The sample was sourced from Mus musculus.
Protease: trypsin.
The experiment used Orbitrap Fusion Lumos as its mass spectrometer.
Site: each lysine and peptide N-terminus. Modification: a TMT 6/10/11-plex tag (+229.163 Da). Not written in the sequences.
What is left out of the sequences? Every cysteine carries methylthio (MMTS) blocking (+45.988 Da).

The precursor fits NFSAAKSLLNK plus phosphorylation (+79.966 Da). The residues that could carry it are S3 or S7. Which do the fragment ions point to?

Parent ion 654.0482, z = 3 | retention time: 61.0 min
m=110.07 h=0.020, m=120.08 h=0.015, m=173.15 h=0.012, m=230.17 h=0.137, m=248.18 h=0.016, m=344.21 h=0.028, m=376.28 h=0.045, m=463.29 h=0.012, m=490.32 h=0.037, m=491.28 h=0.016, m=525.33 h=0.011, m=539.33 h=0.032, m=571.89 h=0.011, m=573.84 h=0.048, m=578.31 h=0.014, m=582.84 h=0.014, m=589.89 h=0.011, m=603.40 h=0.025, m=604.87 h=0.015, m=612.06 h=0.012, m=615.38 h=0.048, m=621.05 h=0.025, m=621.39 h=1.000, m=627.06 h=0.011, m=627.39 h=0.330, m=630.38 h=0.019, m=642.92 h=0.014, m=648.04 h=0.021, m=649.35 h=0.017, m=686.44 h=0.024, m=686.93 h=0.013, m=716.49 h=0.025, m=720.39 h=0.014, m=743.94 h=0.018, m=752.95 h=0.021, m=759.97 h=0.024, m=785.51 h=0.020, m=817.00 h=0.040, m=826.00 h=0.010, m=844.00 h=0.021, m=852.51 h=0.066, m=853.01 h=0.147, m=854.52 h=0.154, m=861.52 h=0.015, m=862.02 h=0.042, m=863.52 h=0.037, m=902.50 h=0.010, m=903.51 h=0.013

Ion evidence (b6^2 at 539.33, b3 at 578.31 and b4 at 649.35) fits S7, not S3. The modification lies on S7, hence NFSAAKS(+79.97)LLNK.

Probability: 99%
Matched peaks:
mz,ion
376.28,y1 +K
490.32,y2 +N
603.40,y3 +L
716.49,y4 +L
344.21,b1 +N
491.28,b2 +F
578.31,b3 +S
649.35,b4 +A
720.39,b5 +A
539.33,b6^2 +K
785.51,y5-H3PO4
571.89,y6-H3PO4^2
642.92,y8-H3PO4^2
686.44,y9-H3PO4^2
759.97,y10-H3PO4^2
573.84,b7-H3PO4^2
630.38,b8-H3PO4^2
686.93,b9-H3PO4^2
743.94,b10-H3PO4^2
463.29,a2
621.39,prec-H3PO4^3
648.04,prec-H2O^3
120.08,imm. F
230.17,intact tag